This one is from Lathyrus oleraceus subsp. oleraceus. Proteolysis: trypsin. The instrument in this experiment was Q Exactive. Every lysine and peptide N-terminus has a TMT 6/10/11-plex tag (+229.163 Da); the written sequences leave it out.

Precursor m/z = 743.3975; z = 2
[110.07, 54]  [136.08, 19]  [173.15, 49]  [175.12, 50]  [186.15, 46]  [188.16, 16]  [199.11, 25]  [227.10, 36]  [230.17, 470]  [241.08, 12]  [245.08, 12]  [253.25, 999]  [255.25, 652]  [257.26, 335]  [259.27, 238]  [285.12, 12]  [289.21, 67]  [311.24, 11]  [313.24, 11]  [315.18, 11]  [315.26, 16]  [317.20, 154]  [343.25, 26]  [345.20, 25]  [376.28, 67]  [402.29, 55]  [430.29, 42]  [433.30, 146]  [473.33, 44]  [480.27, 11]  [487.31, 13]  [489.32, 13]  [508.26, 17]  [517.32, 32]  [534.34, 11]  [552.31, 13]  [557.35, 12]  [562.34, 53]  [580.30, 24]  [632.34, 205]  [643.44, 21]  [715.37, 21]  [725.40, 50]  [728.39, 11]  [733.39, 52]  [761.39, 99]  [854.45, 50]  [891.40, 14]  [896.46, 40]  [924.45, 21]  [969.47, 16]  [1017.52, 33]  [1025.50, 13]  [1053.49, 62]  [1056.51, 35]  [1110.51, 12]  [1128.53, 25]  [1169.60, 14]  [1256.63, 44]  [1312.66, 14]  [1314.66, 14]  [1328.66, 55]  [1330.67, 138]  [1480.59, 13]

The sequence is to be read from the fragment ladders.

A precursor at m/z 743.3975 with charge 2+ means a neutral mass of 1484.780 Da.

y ladder from the C-terminus, baseline water + proton = 19.018:
y1 376.28: +357.26 = K(+229.16)
y2 433.30: +57.02 = G
y3 562.34: +129.04 = E
y4 725.40: +163.06 = Y
y5 854.45: +129.05 = E
y6 969.47: +115.02 = D
y7 1056.51: +87.04 = S
y8 1169.60: +113.09 = L/I
Beyond the last y ion, up to the whole peptide (MH+): 316.19 = S with the terminal +229.16

Reading the b ions from the N-terminus, with a proton (1.007) as the start:
b1 317.20: +316.19 = S with the terminal +229.16
b2 430.29: +113.09 = L/I
b3 517.32: +87.03 = S
b4 632.34: +115.02 = D
b5 761.39: +129.05 = E
b6 924.45: +163.06 = Y
b7 1053.49: +129.04 = E
b8 1110.51: +57.02 = G
What is left from the last b ion to MH+ less water: 357.27 = K(+229.16)

Sequence matched: SLSDEYEGK (theoretical mass 1484.776 Da). The steps do not tell L from I, so the letters chosen there are not shown by the ladders.

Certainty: firm
Peak labels:
- immonium Y, 136.08
- cleaved tag, 230.17
- a1, 289.21
- b1, 317.20
- y1, 376.28
- a2, 402.29
- b2, 430.29
- y2, 433.30
- a3, 489.32
- b3, 517.32
- y3, 562.34
- b4, 632.34
- y4, 725.40
- a5, 733.39
- b5, 761.39
- y5, 854.45
- a6, 896.46
- b6, 924.45
- y6, 969.47
- a7, 1025.50
- b7, 1053.49
- y7, 1056.51
- b8, 1110.51
- y8, 1169.60